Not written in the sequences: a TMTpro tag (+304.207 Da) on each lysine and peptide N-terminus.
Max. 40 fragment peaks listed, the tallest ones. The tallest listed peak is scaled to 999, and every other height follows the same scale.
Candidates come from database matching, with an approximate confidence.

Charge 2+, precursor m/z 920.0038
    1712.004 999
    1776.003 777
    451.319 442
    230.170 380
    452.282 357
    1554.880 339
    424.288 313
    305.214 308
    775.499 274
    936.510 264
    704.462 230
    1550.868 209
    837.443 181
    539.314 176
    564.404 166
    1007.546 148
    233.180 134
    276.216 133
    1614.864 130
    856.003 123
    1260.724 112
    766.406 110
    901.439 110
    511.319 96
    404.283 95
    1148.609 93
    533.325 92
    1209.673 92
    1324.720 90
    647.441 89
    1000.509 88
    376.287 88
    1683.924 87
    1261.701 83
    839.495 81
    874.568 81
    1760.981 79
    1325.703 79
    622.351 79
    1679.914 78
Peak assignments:
m/z 451.32: y1 +K
m/z 564.40: y2 +L
m/z 839.50: y5 +AGM[+15.9949]
m/z 452.28: b1 +F
m/z 539.31: b2 +S
m/z 901.44: b6
m/z 1000.51: b7 +V
m/z 647.44: y3-CH4SO
m/z 704.46: y4-CH4SO
m/z 775.50: y5-CH4SO
m/z 874.57: y6-CH4SO
m/z 622.35: b3-CH4SO
m/z 766.41: b5-CH4SO
m/z 837.44: b6-CH4SO
m/z 936.51: b7-CH4SO
m/z 1007.55: b8-CH4SO
m/z 424.29: a1
m/z 511.32: a2
m/z 305.21: cleaved tag
Suggested sequence: FSM[+15.9949]GSAVAGM[+15.9949]LK (near certain)
Modified residues: oxidation on M3 and oxidation on M10 | Mass error: +0.2 ppm | Explained intensity: 46% | Bonds covered: 6 of 11 | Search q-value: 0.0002 | Source protein: Complex I assembly factor ACAD9, mitochondrial (Acad9, Q8JZN5) | Protein positions: 309-320 | Neutral mass: 1837.993 Da | Residues the ladder does not order: M3-A6, A8-M10

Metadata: The specimen is from Mus musculus. Sample conditions: strain: C57BL/6J; genotype: wild type; mixed in run: ages 6, 15, 24 and 30 months. Digest: trypsin. Mass spectrometer: Orbitrap Fusion Lumos.